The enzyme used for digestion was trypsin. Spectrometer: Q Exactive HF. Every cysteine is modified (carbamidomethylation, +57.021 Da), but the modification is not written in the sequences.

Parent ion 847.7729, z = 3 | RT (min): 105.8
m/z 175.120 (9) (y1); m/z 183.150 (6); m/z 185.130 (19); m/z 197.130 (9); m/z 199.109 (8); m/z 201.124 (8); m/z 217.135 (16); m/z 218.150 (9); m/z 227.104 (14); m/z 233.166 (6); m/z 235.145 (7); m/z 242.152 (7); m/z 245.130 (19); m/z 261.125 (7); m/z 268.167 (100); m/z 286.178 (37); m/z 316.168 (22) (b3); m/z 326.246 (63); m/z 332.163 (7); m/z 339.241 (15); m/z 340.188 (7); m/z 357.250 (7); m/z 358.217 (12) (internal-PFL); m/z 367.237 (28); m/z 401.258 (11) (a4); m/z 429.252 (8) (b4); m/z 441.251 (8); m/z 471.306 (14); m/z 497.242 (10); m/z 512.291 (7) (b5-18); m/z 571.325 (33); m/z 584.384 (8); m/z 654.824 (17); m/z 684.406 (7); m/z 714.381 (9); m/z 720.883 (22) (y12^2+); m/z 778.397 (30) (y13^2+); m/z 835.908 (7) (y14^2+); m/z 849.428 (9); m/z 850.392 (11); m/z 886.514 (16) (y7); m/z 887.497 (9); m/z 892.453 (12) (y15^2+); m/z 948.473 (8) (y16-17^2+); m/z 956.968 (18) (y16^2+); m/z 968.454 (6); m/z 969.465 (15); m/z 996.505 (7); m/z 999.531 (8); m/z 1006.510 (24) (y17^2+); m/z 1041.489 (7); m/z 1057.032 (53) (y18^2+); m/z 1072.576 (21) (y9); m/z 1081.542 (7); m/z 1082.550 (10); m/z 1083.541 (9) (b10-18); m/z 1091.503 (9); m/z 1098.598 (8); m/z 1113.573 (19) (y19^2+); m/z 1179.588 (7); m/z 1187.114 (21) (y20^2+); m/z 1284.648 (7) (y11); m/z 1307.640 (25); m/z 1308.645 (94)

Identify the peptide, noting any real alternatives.
APFLTVELDDRPDADEIQEVLR
Confidence in the match: 0.99
Likely also present: ALTVPELTQQMFDAK (2+, m/z 846.44): b2 185.130, y2 218.150, b3 286.178, y8 968.454, y9 1081.542, y11 1307.640